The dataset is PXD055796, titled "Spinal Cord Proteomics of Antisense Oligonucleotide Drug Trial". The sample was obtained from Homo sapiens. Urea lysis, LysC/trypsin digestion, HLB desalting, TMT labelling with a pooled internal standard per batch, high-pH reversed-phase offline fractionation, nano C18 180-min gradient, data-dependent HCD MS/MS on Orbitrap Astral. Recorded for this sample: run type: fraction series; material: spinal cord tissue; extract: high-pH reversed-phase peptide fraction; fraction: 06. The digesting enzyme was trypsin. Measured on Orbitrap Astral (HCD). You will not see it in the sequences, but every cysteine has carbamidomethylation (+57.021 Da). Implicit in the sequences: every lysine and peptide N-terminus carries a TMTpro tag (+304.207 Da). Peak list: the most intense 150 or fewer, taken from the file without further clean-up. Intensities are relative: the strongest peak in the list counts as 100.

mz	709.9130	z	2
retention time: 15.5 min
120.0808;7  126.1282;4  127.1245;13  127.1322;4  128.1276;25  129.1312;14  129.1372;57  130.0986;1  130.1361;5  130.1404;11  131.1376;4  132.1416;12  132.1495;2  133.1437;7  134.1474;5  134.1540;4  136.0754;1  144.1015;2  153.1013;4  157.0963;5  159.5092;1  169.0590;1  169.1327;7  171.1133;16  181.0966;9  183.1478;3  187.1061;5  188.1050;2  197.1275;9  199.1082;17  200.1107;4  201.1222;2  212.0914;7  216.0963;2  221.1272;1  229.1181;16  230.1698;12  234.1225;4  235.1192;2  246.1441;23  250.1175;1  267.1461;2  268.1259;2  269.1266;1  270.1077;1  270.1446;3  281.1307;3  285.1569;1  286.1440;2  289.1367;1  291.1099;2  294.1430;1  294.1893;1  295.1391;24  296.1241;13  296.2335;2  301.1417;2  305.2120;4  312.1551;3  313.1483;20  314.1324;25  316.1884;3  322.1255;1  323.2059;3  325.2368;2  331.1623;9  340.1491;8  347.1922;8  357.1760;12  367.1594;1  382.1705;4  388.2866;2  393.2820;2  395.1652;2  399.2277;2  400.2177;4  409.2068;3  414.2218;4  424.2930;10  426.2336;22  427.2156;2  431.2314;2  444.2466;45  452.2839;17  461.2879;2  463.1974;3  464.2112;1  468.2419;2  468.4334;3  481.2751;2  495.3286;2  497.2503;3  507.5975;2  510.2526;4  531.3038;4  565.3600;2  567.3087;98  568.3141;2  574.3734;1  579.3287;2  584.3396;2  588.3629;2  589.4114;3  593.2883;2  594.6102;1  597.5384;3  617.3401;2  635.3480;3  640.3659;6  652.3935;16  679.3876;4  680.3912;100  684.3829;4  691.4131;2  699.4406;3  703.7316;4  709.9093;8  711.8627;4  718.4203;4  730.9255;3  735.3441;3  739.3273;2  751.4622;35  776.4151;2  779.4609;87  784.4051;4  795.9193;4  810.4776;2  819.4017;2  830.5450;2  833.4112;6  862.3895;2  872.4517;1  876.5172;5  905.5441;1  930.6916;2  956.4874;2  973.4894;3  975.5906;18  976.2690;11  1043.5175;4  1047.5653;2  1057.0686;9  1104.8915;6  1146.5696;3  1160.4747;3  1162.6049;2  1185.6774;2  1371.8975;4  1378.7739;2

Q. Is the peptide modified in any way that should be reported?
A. None.

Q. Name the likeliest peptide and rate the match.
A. FDLVPVPTNL [99%]

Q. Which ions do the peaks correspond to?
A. F immonium 120.0808, reporter ion 126.1282, reporter ion 127.1245, reporter ion 127.1322, reporter ion 128.1276, reporter ion 129.1312, reporter ion 129.1372, reporter ion 130.1361, reporter ion 130.1404, reporter ion 131.1376, reporter ion 132.1416, reporter ion 132.1495, reporter ion 133.1437, reporter ion 134.1474, reporter ion 134.1540, int. VP-CO 169.1327, int. PT-CO 171.1133, int. PT-H2O 181.0966, int. VP 197.1275, int. PT 199.1082, int. PT M+1 200.1107, int. TN 216.0963, y(2)-NH3 229.1181, y(2) 246.1441, int. PTN-H2O 295.1391, whole tag 305.2120, int. PTN 313.1483, y(3) 347.1922, a(1) 424.2930, y(4)-H2O 426.2336, y(4)-NH3 427.2156, y(4) 444.2466, b(1) 452.2839, b(2) 567.3087, b(2) M+1 568.3141, y(6) 640.3659, a(3) 652.3935, b(3) 680.3912, prec 2+ 709.9093, a(4) 751.4622, b(4) 779.4609, b(5) 876.5172, b(6) 975.5906

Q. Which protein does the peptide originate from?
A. Gelsolin (GSN, P06396), residues 76 to 85.